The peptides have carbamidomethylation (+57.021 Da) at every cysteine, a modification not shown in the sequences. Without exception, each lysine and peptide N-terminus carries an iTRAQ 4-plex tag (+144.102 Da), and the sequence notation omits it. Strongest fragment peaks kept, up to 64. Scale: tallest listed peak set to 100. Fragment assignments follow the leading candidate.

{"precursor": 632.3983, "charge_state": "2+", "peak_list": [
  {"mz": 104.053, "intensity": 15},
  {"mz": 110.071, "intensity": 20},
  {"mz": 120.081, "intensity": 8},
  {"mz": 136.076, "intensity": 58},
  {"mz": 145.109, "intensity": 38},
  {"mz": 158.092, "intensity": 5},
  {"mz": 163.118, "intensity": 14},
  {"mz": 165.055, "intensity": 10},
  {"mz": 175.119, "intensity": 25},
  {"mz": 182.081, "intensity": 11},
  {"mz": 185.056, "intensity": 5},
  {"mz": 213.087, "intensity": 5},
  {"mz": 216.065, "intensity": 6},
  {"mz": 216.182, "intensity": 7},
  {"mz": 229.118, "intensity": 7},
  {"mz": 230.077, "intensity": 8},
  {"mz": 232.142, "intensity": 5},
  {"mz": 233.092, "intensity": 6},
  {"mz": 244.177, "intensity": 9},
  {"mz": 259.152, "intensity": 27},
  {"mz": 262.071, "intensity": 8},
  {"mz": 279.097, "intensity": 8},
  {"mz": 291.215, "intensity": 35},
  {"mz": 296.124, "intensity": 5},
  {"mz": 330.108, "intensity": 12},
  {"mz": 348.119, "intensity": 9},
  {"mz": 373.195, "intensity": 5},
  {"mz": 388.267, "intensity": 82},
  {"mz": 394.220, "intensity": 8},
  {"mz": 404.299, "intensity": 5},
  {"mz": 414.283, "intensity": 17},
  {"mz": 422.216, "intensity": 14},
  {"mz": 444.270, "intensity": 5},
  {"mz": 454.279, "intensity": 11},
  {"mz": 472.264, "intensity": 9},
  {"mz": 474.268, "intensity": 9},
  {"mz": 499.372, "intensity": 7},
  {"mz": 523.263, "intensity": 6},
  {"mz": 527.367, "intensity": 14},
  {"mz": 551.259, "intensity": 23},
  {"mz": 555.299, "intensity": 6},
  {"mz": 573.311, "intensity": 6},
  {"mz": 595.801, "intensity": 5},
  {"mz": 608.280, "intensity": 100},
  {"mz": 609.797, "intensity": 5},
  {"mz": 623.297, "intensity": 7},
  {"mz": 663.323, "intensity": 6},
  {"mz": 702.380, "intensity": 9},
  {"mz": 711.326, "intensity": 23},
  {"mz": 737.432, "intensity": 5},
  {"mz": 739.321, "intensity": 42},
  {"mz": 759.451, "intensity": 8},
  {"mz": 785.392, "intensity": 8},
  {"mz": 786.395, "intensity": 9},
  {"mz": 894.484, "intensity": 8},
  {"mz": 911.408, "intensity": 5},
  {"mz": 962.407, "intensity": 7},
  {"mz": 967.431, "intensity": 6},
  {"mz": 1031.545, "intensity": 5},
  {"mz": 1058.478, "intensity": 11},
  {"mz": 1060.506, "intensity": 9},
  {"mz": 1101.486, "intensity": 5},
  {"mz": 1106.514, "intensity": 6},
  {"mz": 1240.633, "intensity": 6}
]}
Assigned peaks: 136.08: imm(Y) | 145.11: tag ion | 216.18: a1 | 244.18: b1 | 291.22: y1 | 388.27: y2 | 414.28: b3 | 499.37: a4 | 527.37: b4 | 737.43: y5 | 759.45: b6-H2O
Shortlist:
#1 VLGLYSVPK (0.99)
Modified residues: only the fixed ones
Molecular formula: C55[13C]6H102N12[15N]2O14
Monoisotopic mass: 1262.7842 Da
Error: -1.7 ppm
Share of listed intensity explained: 32%
Protein's organism: Mus musculus
Order not shown by the fragments: L2-G3, Y5-V7

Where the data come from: Biological source: Mus musculus. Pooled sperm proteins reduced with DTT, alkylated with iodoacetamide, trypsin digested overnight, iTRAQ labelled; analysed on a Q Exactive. The sample: material: sperm; itraq mix: Cmtm4 knockout and wild type. Protein digestion was performed with trypsin. Instrument of acquisition: Q Exactive.